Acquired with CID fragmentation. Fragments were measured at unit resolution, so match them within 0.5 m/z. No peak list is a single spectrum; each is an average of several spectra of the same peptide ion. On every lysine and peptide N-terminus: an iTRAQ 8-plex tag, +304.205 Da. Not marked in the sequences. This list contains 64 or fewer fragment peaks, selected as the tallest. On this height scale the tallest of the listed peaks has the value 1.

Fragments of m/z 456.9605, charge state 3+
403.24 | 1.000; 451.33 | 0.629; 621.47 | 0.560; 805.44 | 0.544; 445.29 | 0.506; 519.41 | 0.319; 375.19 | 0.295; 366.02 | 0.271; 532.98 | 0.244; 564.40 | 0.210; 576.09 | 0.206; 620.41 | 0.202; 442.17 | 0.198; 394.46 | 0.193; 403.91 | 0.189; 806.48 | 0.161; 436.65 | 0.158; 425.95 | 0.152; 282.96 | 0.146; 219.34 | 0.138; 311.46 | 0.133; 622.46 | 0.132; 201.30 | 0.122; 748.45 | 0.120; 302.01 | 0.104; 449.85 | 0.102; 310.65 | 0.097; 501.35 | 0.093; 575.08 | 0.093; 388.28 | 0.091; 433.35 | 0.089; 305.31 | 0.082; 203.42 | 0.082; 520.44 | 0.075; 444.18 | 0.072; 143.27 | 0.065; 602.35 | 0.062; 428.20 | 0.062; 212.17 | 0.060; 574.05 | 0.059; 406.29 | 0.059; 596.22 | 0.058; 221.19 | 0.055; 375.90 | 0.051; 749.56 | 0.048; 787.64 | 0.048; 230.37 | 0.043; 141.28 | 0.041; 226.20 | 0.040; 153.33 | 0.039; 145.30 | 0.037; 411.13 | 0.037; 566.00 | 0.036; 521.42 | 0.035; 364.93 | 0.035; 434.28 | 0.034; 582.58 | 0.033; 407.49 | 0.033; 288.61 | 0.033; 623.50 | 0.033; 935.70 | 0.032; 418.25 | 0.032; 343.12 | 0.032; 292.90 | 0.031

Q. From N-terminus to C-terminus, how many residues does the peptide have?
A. 7 residues in total.

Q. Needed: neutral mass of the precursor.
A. 1367.860 Da, i.e. (m/z − 1.00728) × 3.

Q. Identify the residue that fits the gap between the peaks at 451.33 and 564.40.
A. The difference is 113.07, which corresponds to leucine or isoleucine (L/I), residue mass 113.08.

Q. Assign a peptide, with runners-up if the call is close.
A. TLTQGLK
Probability: 99%

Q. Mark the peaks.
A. {"y1++": 226.20, "y2++": 282.96, "y3++": 311.46, "y4++ or b4++": 375.19, "b5-H2O++": 394.46, "b5++": 403.24, "b1+": 406.29, "y5++": 425.95, "y1-H2O+": 433.35, "y1+": 451.33, "b2-H2O+": 501.35, "b2+": 519.41, "b2+ isotope": 520.44, "y2+": 564.40, "b3-H2O+": 602.35, "b3+": 620.41, "y3+": 621.47, "y3+ isotope": 622.46, "b4+": 748.45, "b5+": 805.44, "b5+ isotope": 806.48}